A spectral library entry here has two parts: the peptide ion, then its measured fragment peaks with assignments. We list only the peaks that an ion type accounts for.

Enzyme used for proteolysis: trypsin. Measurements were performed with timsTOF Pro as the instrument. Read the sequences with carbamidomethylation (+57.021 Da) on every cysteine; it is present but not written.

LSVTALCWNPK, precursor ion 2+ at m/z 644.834
244.1616  8.85 [y2]
274.1187  5.79 [internal-LC]
300.1895  13.82 [b3]
301.1264  6.23 [internal-WN]
341.1776  13.67 [y3-NH3]
358.2071  24.02 [y3]
383.2266  9.44 [b4-H2O]
409.2058  7.05 [y6²⁺]
446.2016  5.64 [internal-TALC]
454.2633  20.04 [b5-H2O]
461.1534  14.59 [internal-CWN]
495.2430  6.42 [y8²⁺]
544.2854  15.66 [y4]
567.3444  7.93 [b6-H2O]
579.7831  5.64 [y10-NH3²⁺]
687.2811  7.49 [y5-NH3]
704.3088  79.98 [y5]
817.3914  77.10 [y6]
888.4301  75.98 [y7]
989.4737  100.00 [y8]
1088.5585  9.48 [y9]
Est. probability: 99%

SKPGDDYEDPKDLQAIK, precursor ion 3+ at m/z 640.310
260.1956  12.49 [y2]
285.1912  9.47 [a3]
331.2293  6.57 [y3]
385.1302  19.45 [internal-PGDD]
408.2512  6.30 [y7²⁺]
456.7748  47.75 [y8²⁺]
548.1972  25.24 [internal-PGDDY]
572.3723  7.28 [y5]
582.3152  17.36 [internal-PKDLQ]
600.2533  7.12 [b6]
653.3561  8.16 [internal-PKDLQA]
677.2380  7.89 [internal-PGDDYE]
687.3956  33.57 [y6]
775.3657  13.26 [y13²⁺]
815.5039  6.96 [y7]
852.4047  55.13 [y15²⁺]
852.9025  100.00 [y15²⁺ isotope]
912.5609  6.52 [y8]
1007.3867  25.15 [b9]
1027.5627  17.86 [y9]
Est. probability: 99%